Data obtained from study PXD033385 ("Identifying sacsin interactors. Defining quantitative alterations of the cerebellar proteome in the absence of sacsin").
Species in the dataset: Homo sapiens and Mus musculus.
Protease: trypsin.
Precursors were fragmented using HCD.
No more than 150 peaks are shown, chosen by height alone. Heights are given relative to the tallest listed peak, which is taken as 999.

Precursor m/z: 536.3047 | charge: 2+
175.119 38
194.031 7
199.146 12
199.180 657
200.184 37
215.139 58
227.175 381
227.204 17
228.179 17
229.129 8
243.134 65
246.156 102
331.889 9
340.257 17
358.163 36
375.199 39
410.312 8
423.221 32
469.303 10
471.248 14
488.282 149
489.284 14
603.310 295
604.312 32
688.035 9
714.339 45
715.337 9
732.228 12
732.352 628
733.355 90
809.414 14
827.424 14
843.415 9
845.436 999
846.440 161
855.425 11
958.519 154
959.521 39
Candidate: LLIEDLEAR
Conf.: confident
Also possible: none
Modifications: none | Elemental formula: C47H82N12O16 | Calculated monoisotopic mass: 1070.5972 Da | Explained intensity: 97% | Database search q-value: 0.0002 | Protein: NADH dehydrogenase [ubiquinone] 1 alpha subcomplex subunit 13 (Ndufa13, Q9ERS2) | Position in protein: 60-68 | Taxon: Mus musculus | Precursor neutral mass: 1070.595 Da | Residues the ladder does not order: none
Identified fragments: y1+ = 175.119, a2+ = 199.180, a2+ 13C = 200.184, int IE-CO = 215.139, b2+ = 227.175, b2+ 13C = 228.179, y2-NH3+ = 229.129, int IE = 243.134, y2+ = 246.156, b3+ = 340.257, y6-NH3++ = 358.163, y3+ = 375.199, y7++ = 423.221, b4+ = 469.303, int LIED = 471.248, y4+ = 488.282, y4+ 13C = 489.284, y5+ = 603.310, y5+ 13C = 604.312, y6-H2O+ = 714.339, y6-H2O+ 13C = 715.337, y6+ = 732.352, y6+ 13C = 733.355, y7-H2O+ = 827.424, y7+ = 845.436, y7+ 13C = 846.440, y8+ = 958.519, y8+ 13C = 959.521